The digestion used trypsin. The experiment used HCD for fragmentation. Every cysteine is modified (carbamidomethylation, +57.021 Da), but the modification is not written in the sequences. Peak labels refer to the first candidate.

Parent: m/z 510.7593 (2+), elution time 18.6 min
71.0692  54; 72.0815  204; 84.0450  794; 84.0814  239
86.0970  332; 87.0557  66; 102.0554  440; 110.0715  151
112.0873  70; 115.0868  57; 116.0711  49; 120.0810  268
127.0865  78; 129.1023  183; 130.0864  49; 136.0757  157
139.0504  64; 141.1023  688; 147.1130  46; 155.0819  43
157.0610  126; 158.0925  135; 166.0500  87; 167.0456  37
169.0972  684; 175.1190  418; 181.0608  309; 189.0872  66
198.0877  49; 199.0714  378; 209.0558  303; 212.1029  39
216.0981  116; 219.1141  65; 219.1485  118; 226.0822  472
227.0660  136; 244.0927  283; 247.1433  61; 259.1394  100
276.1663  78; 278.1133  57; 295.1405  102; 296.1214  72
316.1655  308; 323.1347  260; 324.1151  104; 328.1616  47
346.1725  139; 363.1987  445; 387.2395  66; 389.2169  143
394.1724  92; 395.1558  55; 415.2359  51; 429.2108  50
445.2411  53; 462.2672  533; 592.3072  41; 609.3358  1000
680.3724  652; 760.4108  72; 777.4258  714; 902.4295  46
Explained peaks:
immonium V: 72.08
immonium E-H2O: 84.05
immonium N: 87.06
a1: 102.06
immonium R-NH3: 112.09
immonium F: 120.08
int. PA-CO: 141.10
y1-NH3: 158.09
int. PA: 169.10
y1: 175.12
int. ST: 189.09
int. NP: 212.10
a2: 216.10
int. AF: 219.11
int. FV-CO: 219.15
b2-H2O: 226.08
b2-NH3: 227.07
b2: 244.09
int. FV: 247.14
y2-NH3: 259.14
y2: 276.17
int. PAF: 316.17
b3-H2O: 323.13
b3-NH3: 324.12
y3-NH3: 346.17
y3: 363.20
y7++: 389.22
b4-H2O: 394.17
b4-NH3: 395.16
int. PAFV: 415.24
y4-NH3: 445.24
y4: 462.27
y5-NH3: 592.31
y5: 609.34
y6: 680.37
y7: 777.43
Proposed peptide: ENPAFVSTR - firm
Modifications: none; Mass error: +0.4 ppm; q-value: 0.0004; Measured neutral mass: 1019.504 Da; Residues the ladder does not order: E1-N2